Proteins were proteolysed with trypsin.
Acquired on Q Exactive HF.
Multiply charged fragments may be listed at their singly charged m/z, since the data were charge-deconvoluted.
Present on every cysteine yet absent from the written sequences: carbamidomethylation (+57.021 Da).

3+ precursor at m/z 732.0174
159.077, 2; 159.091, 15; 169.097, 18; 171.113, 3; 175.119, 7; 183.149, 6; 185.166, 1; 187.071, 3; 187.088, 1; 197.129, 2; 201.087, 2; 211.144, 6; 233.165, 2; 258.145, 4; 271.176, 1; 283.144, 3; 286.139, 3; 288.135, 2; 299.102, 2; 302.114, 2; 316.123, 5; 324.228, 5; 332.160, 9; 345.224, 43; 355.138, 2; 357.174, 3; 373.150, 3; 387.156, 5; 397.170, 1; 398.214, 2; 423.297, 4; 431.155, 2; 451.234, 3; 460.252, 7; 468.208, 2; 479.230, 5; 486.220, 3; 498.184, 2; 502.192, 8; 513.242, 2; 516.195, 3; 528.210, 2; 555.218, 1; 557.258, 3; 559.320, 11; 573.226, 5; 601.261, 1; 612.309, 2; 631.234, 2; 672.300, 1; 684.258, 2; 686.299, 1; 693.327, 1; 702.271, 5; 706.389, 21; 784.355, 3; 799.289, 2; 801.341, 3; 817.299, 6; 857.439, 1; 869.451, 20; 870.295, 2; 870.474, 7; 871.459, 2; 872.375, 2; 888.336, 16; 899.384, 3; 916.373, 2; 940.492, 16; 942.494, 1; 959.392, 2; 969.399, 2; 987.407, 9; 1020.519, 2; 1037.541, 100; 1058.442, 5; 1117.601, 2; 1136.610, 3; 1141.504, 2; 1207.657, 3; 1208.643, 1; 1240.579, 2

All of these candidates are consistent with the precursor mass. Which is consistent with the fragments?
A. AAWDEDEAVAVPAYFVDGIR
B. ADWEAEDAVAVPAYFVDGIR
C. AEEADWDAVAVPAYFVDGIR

B, that is, ADWEAEDAVAVPAYFVDGIR.

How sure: firm, 99%
Explained peaks: 159.077 [a(2)], 159.091 [imm(W)], 169.097 [int. PA], 171.113 [int. AV], 175.119 [y(1)], 187.071 [b(2)], 197.129 [int. VP], 201.087 [int. EA], 271.176 [y(2)-NH3], 286.139 [int. DAV], 302.114 [int. DW], 332.160 [int. PAY], 345.224 [y(3)], 355.138 [b(3)-H2O], 357.174 [int. DAVA], 373.150 [b(3)], 431.155 [int. DWE], 460.252 [y(4)], 479.230 [int. PAYF], 502.192 [b(4)], 555.218 [b(5)-H2O], 559.320 [y(5)], 573.226 [b(5)], 684.258 [b(6)-H2O], 693.327 [int. PAYFVD], 702.271 [b(6)], 706.389 [y(6)], 799.289 [b(7)-H2O], 817.299 [b(7)], 869.451 [y(7)], 888.336 [b(8)], 940.492 [y(8)], 969.399 [b(9)-H2O], 987.407 [b(9)], 1020.519 [y(9)-NH3], 1037.541 [y(9)], 1058.442 [b(10)], 1136.610 [y(10)], 1207.657 [y(11)]